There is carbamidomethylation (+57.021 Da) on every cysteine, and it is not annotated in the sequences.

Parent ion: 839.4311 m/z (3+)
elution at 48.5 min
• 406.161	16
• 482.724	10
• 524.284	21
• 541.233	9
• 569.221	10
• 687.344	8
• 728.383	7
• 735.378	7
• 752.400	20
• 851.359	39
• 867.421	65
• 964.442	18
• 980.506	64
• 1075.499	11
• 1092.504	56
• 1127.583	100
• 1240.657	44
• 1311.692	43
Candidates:
#1 FEEYPNALQIALFLDNTQYVK - 99%
Modifications: none
Explained intensity: 92%
Bonds covered: 11 of 20
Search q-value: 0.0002
From protein: 26S proteasome non-ATPase regulatory subunit 2 homolog A (RPN1A, Q9SIV2)
Location: 254-274
Taxon: Arabidopsis thaliana
Precursor neutral mass: 2515.271 Da
Order not fixed by the main ion series: F1-E3, P5-A7, N16-K21
Fragment matches: 406.161 is b(3); 524.284 is internal PNALQ; 541.233 is a(4); 569.221 is b(4); 752.400 is y(6); 851.359 is b(7); 867.421 is y(7); 964.442 is b(8); 980.506 is y(8); 1092.504 is b(9); 1127.583 is y(9); 1240.657 is y(10); 1311.692 is y(11)

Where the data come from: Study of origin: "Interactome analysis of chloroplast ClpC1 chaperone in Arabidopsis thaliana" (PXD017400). Organism(s): Arabidopsis thaliana. Recorded for this sample: material: rosette leaf, StrepTactin affinity eluate. Protein cleavage by trypsin. Run on Q Exactive.